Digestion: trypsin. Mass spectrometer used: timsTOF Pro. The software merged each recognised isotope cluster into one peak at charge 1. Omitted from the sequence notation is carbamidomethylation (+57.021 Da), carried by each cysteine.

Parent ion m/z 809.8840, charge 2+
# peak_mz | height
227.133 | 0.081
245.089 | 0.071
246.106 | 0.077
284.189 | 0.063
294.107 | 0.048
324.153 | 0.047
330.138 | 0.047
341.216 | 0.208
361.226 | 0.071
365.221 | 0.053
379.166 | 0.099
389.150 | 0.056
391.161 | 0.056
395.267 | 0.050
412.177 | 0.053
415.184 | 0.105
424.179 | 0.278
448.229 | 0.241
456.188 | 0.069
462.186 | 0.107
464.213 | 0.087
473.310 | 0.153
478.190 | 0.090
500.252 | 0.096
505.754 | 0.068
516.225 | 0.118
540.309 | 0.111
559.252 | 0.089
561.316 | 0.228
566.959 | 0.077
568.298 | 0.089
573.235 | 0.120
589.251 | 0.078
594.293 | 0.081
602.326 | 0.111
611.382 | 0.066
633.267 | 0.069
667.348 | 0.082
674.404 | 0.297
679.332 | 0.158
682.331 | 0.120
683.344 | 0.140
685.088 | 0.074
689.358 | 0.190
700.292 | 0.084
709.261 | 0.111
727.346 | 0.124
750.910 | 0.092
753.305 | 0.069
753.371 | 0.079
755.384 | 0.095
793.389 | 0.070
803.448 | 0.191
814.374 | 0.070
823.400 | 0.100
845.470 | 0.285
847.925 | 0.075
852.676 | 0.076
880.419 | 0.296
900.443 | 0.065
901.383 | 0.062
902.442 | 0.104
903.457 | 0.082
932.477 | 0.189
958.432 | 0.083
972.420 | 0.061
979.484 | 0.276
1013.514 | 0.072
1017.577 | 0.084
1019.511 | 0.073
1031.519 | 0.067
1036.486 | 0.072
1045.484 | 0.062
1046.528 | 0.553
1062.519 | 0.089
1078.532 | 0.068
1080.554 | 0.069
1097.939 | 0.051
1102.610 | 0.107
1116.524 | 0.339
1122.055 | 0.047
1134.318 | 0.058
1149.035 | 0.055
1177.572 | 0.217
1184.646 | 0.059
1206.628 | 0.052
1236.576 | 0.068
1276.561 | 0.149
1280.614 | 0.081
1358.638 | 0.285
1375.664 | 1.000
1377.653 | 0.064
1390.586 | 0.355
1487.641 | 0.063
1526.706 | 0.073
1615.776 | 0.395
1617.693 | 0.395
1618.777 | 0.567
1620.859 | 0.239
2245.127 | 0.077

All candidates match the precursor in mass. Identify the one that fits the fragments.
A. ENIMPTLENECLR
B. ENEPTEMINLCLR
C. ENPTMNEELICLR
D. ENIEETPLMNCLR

C
Count the b and y ions that match: 2 for A, 4 for B, 9 for C and 3 for D.

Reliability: very high, 99%
Fragment ions: 1375.664 [y11+]; 1046.528 [y8+]; 674.404 [y5+]; 1358.638 [y11-NH3+]; 424.179 [b4-H2O+]; 448.229 [y3+]; 561.316 [y4+]; 1177.572 [y9+]; 803.448 [y6+]; 932.477 [y7+]; 679.332 [y11-H2O++]; 573.235 [b5+]